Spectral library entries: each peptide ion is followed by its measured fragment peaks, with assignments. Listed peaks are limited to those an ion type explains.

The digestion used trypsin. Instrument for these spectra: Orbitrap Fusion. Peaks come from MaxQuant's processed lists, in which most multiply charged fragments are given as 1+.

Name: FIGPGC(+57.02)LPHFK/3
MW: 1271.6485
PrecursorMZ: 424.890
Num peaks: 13
120.0810 999 imm. F
129.1021 32 y1-H2O
130.0863 26 y1-NH3
147.1129 78 y1
212.1034 14 internal GPG
233.1649 230 a2
261.1595 121 b2
294.1816 27 y2
478.2436 14 y8++
528.2918 55 y4
641.3736 14 y5
801.3961 14 y6
858.4219 44 y7
Conf.: confident

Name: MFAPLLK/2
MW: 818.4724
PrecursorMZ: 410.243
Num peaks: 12
104.0533 993 imm. M
120.0812 896 imm. F
129.1027 437 y1-H2O
130.0862 225 y1-NH3
147.1128 266 y1
251.1210 999 a2
260.1978 381 y2
279.1161 106 b2
324.2300 152 internal PLL
470.3364 564 y4
541.3715 311 y5
688.4355 363 y6
Conf.: confident